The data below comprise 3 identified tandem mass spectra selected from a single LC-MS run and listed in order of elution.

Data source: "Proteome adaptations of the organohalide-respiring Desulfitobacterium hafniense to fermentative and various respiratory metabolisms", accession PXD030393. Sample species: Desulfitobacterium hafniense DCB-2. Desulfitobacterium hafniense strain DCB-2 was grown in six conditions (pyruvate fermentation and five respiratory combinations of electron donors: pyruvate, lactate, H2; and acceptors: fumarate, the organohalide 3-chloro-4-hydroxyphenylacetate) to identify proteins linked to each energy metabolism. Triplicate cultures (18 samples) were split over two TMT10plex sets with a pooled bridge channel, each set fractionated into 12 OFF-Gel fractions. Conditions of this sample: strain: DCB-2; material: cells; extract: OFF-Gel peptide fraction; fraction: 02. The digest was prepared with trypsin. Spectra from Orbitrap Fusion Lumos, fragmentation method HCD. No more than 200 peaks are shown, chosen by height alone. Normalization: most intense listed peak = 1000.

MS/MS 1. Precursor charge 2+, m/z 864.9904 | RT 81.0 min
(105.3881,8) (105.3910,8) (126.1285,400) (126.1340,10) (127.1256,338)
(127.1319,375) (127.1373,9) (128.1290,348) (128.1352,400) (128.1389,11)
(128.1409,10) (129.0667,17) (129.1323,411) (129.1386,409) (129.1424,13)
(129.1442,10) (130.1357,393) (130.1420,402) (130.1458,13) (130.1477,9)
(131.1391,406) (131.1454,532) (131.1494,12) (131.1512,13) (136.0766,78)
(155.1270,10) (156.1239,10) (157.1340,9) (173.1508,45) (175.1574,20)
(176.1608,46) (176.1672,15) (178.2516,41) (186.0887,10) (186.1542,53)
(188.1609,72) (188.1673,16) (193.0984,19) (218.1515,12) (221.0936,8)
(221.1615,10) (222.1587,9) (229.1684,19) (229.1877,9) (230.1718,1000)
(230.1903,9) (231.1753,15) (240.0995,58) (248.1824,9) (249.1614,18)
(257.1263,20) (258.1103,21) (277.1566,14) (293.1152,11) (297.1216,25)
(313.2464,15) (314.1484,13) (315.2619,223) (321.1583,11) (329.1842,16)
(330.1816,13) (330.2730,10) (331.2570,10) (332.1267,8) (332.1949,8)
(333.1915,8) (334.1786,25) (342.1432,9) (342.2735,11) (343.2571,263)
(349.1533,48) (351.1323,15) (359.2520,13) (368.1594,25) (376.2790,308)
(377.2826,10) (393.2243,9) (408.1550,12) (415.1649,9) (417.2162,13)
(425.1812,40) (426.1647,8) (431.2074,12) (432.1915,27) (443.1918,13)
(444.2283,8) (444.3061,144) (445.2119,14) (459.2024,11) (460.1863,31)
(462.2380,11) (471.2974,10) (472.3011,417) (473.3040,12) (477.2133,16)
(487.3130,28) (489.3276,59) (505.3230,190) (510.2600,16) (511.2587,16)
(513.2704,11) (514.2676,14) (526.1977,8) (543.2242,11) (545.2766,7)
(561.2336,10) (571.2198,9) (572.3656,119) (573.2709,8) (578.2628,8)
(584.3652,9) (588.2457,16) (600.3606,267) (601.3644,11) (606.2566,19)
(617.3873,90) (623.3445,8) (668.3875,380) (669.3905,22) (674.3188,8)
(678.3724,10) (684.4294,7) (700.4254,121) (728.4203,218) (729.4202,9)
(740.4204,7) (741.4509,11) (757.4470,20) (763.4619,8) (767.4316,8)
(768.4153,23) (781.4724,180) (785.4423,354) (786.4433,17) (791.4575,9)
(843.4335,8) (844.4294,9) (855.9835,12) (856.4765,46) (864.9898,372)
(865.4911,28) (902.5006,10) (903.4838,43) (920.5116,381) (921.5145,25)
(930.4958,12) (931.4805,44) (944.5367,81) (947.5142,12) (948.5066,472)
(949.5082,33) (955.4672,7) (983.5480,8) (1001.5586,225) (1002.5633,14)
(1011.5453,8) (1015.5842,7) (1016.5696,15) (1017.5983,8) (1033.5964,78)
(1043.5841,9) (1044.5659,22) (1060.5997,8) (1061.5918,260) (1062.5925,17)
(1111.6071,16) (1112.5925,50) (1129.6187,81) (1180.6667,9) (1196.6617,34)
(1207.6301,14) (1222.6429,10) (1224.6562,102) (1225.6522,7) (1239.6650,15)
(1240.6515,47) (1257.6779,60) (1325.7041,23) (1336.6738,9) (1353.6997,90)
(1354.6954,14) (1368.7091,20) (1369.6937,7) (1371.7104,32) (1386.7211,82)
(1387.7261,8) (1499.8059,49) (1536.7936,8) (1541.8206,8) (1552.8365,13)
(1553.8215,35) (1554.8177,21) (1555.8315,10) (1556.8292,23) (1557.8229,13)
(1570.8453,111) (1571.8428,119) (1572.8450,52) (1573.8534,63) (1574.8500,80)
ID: [TMT6plex]-LEQQGYIYEK[TMT6plex] (99%)
Interpreted peaks: reporter ion 126.1285; reporter ion 126.1340; reporter ion 127.1256; reporter ion 127.1319; reporter ion 127.1373; reporter ion 128.1290; reporter ion 128.1352; reporter ion 128.1389; reporter ion 128.1409; reporter ion 129.1323; reporter ion 129.1386; reporter ion 129.1424; reporter ion 129.1442; reporter ion 130.1357; reporter ion 130.1420; reporter ion 130.1458; reporter ion 130.1477; reporter ion 131.1391; reporter ion 131.1454; reporter ion 131.1494; reporter ion 131.1512; Y immonium 136.0766; QG internal 186.0887; GY-28 internal 193.0984; GY internal 221.0936; tag ion 230.1718; tag ion iso1 231.1753; EQ-18 internal 240.0995; YI-28 internal 249.1614; QQ internal 257.1263; EQ internal 258.1103; YI internal 277.1566; YE internal 293.1152; QQG internal 314.1484; a1 315.2619; GYI internal 334.1786; b1 343.2571; QGY internal 349.1533; y1-17 359.2520; y1 376.2790; y1 iso1 377.2826; EQQG internal 443.1918; a2 444.3061; QGYI internal 462.2380; b2 472.3011; b2 iso1 473.3040; QQGY internal 477.2133; y2-18 487.3130; y2 505.3230; a3 572.3656; b3 600.3606; b3 iso1 601.3644; y3 668.3875; y3 iso1 669.3905; a4 700.4254; b4 728.4203; b4 iso1 729.4202; a5 757.4470; y4-18 763.4619; b5-18 767.4316; b5-17 768.4153; y4 781.4724; b5 785.4423; b5 iso1 786.4433; parent-18^2 855.9835; parent-17^2 856.4765; parent^2 864.9898; parent^2 iso1 865.4911; a6 920.5116; a6 iso1 921.5145; b6-18 930.4958; b6-17 931.4805; y5 944.5367; b6 948.5066; b6 iso1 949.5082; y6-18 983.5480; y6 1001.5586; y6 iso1 1002.5633; a7 1033.5964; b7-18 1043.5841; b7-17 1044.5659; b7 1061.5918; b7 iso1 1062.5925; y7-18 1111.6071; y7-17 1112.5925; y7 1129.6187; a8 1196.6617; b8-17 1207.6301; b8 1224.6562; b8 iso1 1225.6522; y8-18 1239.6650; y8-17 1240.6515; y8 1257.6779; a9 1325.7041; b9-17 1336.6738; b9 1353.6997; b9 iso1 1354.6954; y9-18 1368.7091; y9-17 1369.6937; y9 1386.7211; y9 iso1 1387.7261

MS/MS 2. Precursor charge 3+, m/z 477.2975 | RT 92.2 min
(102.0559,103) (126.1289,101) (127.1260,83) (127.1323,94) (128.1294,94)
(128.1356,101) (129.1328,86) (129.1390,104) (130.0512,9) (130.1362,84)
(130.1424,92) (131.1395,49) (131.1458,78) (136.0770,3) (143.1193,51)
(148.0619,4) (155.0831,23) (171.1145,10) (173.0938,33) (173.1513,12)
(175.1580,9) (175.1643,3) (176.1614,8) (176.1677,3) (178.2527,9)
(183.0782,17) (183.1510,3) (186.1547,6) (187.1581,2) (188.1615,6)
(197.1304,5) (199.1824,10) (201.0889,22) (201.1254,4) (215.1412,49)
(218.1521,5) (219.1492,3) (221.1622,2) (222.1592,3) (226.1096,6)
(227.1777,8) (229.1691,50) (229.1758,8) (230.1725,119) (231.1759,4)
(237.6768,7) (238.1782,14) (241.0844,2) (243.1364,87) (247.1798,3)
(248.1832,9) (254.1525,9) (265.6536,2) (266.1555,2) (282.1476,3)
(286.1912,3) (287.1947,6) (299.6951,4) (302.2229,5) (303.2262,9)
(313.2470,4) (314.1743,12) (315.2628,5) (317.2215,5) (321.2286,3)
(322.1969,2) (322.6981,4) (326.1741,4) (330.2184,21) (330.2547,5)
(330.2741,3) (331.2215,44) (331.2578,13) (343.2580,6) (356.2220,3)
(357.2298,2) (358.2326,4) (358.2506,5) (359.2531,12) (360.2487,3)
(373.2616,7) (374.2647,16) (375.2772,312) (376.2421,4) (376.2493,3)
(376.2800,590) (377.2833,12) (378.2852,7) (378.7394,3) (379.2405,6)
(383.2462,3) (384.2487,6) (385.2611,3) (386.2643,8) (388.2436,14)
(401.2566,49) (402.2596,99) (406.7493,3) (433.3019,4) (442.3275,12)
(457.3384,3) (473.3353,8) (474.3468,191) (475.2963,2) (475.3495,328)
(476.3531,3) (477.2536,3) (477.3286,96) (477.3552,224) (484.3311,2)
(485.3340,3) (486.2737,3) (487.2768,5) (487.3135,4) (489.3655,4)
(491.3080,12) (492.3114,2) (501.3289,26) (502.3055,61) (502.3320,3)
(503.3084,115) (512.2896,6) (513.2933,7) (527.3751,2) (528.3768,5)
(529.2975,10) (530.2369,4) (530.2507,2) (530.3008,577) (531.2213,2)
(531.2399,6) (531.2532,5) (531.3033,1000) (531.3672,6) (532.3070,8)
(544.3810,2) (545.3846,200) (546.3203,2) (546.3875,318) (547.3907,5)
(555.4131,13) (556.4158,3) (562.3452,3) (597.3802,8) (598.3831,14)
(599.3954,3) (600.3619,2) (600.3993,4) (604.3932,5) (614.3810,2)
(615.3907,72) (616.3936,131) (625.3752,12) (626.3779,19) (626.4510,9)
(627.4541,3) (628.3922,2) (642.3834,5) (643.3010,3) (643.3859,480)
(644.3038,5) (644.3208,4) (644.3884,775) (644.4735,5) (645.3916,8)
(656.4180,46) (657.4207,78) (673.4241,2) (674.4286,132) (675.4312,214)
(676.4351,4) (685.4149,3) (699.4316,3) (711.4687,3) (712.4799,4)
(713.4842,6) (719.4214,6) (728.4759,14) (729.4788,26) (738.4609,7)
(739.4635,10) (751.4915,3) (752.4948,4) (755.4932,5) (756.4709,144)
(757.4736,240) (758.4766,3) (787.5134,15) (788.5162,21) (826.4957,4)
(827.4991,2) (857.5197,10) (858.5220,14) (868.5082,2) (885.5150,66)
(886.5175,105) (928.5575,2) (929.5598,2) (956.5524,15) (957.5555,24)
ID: [TMT6plex]-GTIPLDLDK[TMT6plex] (90%)
Interpreted peaks: reporter ion 126.1289; reporter ion 127.1260; reporter ion 127.1323; reporter ion 128.1294; reporter ion 128.1356; reporter ion 129.1328; reporter ion 129.1390; reporter ion 130.1362; reporter ion 130.1424; reporter ion 131.1395; reporter ion 131.1458; tag ion 230.1725; tag ion iso1 231.1759; b1 287.1947; y1-17 359.2531; a2 360.2487; y1 376.2800; y1 iso1 377.2833; y1 iso2 378.2852; b2 388.2436; a3 473.3353; y2 491.3080; y2 iso1 492.3114; b3 501.3289; b3 iso1 502.3320; b4 598.3831; y3 604.3932; b5 711.4687; y4 719.4214; b6 826.4957; b6 iso1 827.4991; y6 929.5598

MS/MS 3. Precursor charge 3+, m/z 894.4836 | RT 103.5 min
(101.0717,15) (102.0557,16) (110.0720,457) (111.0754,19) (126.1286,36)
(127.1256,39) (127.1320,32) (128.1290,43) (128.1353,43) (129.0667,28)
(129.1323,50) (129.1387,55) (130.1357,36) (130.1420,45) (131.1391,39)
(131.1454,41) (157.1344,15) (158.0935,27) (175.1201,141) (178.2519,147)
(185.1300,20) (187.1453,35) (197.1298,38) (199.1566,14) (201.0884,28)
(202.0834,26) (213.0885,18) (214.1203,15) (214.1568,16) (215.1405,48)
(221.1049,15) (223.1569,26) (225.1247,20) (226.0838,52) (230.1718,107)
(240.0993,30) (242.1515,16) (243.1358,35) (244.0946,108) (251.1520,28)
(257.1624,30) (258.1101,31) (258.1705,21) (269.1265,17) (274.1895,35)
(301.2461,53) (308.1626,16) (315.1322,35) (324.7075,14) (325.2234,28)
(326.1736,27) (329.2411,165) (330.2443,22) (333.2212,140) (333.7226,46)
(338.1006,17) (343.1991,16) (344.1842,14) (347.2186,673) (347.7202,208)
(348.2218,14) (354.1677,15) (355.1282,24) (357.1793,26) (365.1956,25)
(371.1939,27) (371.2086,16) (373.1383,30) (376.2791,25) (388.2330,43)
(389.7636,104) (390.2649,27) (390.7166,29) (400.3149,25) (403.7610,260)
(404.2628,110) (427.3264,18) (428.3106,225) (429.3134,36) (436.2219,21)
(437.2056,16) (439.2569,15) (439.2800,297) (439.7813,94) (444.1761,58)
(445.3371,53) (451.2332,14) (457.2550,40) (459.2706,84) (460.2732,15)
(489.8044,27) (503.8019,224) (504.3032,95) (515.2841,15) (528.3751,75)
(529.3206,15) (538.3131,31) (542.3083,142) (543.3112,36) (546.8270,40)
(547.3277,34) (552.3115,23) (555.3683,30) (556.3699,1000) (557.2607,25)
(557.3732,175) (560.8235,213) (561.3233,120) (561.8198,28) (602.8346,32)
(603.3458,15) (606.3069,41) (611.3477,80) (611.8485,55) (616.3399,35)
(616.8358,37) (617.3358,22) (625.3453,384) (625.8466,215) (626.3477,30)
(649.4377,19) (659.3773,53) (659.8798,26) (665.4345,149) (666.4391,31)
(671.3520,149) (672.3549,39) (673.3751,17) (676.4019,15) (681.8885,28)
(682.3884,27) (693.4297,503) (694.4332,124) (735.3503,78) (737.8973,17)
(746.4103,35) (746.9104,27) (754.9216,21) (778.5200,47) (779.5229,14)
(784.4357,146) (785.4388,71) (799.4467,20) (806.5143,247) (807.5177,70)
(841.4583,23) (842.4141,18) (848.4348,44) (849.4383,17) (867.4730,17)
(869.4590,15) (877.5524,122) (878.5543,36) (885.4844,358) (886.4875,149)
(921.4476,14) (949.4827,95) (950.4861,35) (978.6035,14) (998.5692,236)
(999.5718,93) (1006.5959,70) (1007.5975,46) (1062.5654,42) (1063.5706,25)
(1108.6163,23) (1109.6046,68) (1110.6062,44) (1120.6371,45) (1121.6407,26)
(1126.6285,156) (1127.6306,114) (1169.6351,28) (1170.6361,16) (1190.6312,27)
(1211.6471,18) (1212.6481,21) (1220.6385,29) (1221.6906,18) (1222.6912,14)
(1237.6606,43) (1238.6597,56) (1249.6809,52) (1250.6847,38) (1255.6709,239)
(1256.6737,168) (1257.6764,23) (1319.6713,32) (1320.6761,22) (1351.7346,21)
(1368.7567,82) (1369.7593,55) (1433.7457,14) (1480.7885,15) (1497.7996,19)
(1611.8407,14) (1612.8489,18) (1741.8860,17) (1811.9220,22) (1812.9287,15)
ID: [TMT6plex]-VVQHLAENEIEQLTLEM[Oxidation]ANVR (99%)
Interpreted peaks: Q immonium 101.0717; E immonium 102.0557; H immonium 110.0720; H immonium iso1 111.0754; reporter ion 126.1286; reporter ion 127.1256; reporter ion 127.1320; reporter ion 128.1290; reporter ion 128.1353; reporter ion 129.1323; reporter ion 129.1387; reporter ion 130.1357; reporter ion 130.1420; reporter ion 131.1391; reporter ion 131.1454; LA-28 internal 157.1344; y1-17 158.0935; y1 175.1201; LA internal 185.1300; LT-28 internal 187.1453; LT-18 internal 197.1298; AE internal 201.0884; NV internal 214.1203; QL-28 internal 214.1568; LT internal 215.1405; HL-28 internal 223.1569; EI-18 internal 225.1247; EN-18 internal 226.0838; tag ion 230.1718; EQ-18 internal 240.0993; QL internal 242.1515; EI internal 243.1358; EN internal 244.0946; HL internal 251.1520; y2-17 257.1624; EQ internal 258.1101; y2 274.1895; a1 301.2461; AEN internal 315.1322; TLE-18 internal 326.1736; b1 329.2411; b1 iso1 330.2443; QLT internal 343.1991; TLE internal 344.1842; b4^2 347.2186; b4^2 iso1 347.7202; b4^2 iso2 348.2218; ENE-18 internal 355.1282; NEI internal 357.1793; VQH internal 365.1956; IEQ internal 371.1939; y3-17 371.2086; ENE internal 373.1383; y3 388.2330; a2 400.3149; b5^2 403.7610; b5^2 iso1 404.2628; b2 428.3106; b2 iso1 429.3134; b6^2 439.2800; b6^2 iso1 439.7813; AENE internal 444.1761; HLAE internal 451.2332; y4 459.2706; y4 iso1 460.2732; b7^2 503.8019; b7^2 iso1 504.3032; a3 528.3751; y5-64 542.3083; y5-64 iso1 543.3112; b8-17^2 552.3115; b3 556.3699; b3 iso1 557.3732; b8^2 560.8235; b8^2 iso1 561.3233; b8^2 iso2 561.8198; y5 606.3069; b9-18^2 616.3399; b9-17^2 616.8358; b9-17^2 iso1 617.3358; b9^2 625.3453; b9^2 iso1 625.8466; b9^2 iso2 626.3477; a4 665.4345; a4 iso1 666.4391; y6-64 671.3520; y6-64 iso1 672.3549; b10-17^2 673.3751; b4-17 676.4019; b10^2 681.8885; b10^2 iso1 682.3884; b4 693.4297; b4 iso1 694.4332; y6 735.3503; b11-17^2 737.8973; b11^2 746.4103; b11^2 iso1 746.9104; a5 778.5200; a5 iso1 779.5229; y7-64 784.4357; y7-64 iso1 785.4388; b5 806.5143; b5 iso1 807.5177; y7 848.4348; y7 iso1 849.4383; b6 877.5524; b6 iso1 878.5543; y8-64 885.4844; y8-64 iso1 886.4875; y8 949.4827; y8 iso1 950.4861; a7 978.6035; y9-64 998.5692; y9-64 iso1 999.5718; b7 1006.5959; b7 iso1 1007.5975; y9 1062.5654; y9 iso1 1063.5706; b8 1120.6371; b8 iso1 1121.6407; y10-64 1126.6285; y10-64 iso1 1127.6306; y10 1190.6312; a9 1221.6906; a9 iso1 1222.6912; b9 1249.6809; b9 iso1 1250.6847; y11-64 1255.6709; y11-64 iso1 1256.6737; y11-64 iso2 1257.6764; y11 1319.6713; y11 iso1 1320.6761; y12-64 1368.7567; y12-64 iso1 1369.7593; y13-64 1497.7996; y14-64 1611.8407; y14-64 iso1 1612.8489; y16-64 1811.9220; y16-64 iso1 1812.9287